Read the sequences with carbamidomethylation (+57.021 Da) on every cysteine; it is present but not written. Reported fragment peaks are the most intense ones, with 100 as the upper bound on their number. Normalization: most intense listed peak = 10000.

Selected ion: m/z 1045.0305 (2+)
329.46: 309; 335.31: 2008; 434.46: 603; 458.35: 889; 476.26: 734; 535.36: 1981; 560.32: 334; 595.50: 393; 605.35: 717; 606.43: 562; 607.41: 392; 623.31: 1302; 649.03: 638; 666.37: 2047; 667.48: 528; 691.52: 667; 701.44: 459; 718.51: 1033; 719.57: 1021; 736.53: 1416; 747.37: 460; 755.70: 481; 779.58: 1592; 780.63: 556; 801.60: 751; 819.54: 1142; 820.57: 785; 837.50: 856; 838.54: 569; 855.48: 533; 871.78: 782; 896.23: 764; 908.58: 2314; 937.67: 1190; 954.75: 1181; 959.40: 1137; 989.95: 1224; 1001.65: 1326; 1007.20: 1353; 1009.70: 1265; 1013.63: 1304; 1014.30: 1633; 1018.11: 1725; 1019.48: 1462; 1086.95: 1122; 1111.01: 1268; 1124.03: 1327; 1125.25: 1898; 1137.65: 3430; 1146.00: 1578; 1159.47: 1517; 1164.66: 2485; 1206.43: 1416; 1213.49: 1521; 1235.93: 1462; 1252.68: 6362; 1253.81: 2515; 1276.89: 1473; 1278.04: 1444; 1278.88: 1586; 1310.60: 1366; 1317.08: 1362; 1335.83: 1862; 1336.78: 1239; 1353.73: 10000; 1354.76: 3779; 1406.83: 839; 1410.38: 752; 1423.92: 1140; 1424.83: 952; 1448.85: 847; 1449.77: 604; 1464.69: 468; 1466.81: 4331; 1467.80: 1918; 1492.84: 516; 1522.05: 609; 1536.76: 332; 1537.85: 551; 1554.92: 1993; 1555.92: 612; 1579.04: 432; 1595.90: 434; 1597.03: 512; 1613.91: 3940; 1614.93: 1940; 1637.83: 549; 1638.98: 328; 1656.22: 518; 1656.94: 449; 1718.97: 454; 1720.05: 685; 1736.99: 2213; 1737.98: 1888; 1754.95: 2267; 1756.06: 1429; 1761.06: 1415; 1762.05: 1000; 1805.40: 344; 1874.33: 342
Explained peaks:
y3 +STK	335.31
y4 +V	434.46
y5 +T	535.36
y6 +M	666.37
y7 +L	779.58
y8 +E	908.58
y10 +TQ	1137.65
y11 +D	1252.68
y12 +T	1353.73
y13 +L	1466.81
y14 +F	1613.91
y15 +F	1761.06
y16++ +L	937.67
y17++ +Q	1001.65
b4	476.26
b5 +F	623.31
b6 +L	736.53
b7 +T	837.50
b11	1310.60
b12 +L	1423.92
b13 +M	1554.92
b15 +TV	1754.95
y10-H2O++	560.32
y13-H2O	1448.85
y14-H2O	1595.90
b4-H2O	458.35
b5-H2O	605.35
b6-H2O	718.51
b7-H2O	819.54
b10-NH3	1164.66
b12-NH3	1406.83
b13-H2O	1536.76
b13-NH3	1537.85
b14-H2O	1637.83
b15-H2O	1736.99
a5	595.50
y6 isotope	667.48
y7 isotope	780.63
b7 isotope	838.54
y11 isotope	1253.81
y12 isotope	1354.76
b12 isotope	1424.83
y13 isotope	1467.80
b13 isotope	1555.92
y14 isotope	1614.93
b15-H2O isotope	1737.98
b15 isotope	1756.06
y15 isotope	1762.05
Leading candidate: SQLFFLTDTQELMTVSTK (99%)
Modifications: none | Molecular formula: C93H149N21O31S | Matched intensity: 63% | Bond coverage: 14 of 17 | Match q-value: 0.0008 | From protein: WD repeat domain 75 (WDR75, A0A8V0YHC2) | Protein's organism: Gallus gallus | Order not shown by the fragments: T9-Q10, S16-K18

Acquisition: Material from Gallus gallus was analysed. The digestion used trypsin. These spectra were measured on LTQ Orbitrap Velos. Expect fragment mass errors of up to 0.5 m/z.